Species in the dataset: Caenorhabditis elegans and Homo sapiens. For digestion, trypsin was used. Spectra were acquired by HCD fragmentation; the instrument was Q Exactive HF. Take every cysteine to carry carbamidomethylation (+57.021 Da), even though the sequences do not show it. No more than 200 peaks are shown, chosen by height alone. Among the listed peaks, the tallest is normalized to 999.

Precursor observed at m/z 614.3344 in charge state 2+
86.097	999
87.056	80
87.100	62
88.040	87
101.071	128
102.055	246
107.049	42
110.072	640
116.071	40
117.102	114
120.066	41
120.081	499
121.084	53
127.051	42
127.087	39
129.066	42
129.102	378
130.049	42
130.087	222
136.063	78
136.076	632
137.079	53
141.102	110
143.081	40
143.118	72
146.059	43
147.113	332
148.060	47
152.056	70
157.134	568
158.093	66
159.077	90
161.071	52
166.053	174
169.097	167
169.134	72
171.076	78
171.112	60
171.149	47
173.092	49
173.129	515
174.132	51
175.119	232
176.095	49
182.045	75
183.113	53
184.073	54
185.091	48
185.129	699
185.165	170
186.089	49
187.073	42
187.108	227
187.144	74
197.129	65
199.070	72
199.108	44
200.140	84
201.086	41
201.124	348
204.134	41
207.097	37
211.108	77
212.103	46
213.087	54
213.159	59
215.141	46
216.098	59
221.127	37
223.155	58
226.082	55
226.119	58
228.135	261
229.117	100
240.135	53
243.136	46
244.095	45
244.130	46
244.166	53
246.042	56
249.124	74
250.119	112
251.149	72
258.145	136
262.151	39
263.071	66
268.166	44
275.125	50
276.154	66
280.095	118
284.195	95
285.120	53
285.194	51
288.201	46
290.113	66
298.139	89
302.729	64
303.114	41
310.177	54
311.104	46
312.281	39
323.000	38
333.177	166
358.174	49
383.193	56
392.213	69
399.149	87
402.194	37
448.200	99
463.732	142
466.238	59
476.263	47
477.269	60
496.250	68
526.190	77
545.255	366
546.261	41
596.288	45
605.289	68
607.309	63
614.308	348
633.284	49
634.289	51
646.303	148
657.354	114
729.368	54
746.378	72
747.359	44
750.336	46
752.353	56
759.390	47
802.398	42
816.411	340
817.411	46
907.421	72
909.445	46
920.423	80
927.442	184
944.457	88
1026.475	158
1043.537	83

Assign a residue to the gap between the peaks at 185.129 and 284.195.
Peak-to-peak difference 99.066; matches valine (V), residue mass 99.068.

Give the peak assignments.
{"147.113": "y1 +K", "276.154": "y2 +E", "333.177": "y3 +G", "448.200": "y4 +D", "545.255": "y5 +P", "646.303": "y6 +T", "759.390": "y7 +L", "816.411": "y8 +G", "944.457": "y9 +Q", "1043.537": "y10 +V", "185.129": "b2 +AI", "284.195": "b3 +V", "129.102": "y1-H2O", "130.087": "y1-NH3", "258.145": "y2-H2O", "927.442": "y9-NH3", "463.732": "y9-H2O++", "157.134": "a2", "399.149": "internal-PDGE", "86.097": "immonium L/I", "88.040": "immonium D", "101.071": "immonium Q", "102.055": "immonium E", "87.100": "immonium L/I isotope", "546.261": "y5 isotope", "817.411": "y8 isotope"}

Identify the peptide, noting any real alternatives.
AIVQGLTPDGEK
Confidence: secure

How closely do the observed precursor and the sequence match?
Error in ppm: +2.9 (calculated m/z 614.3326).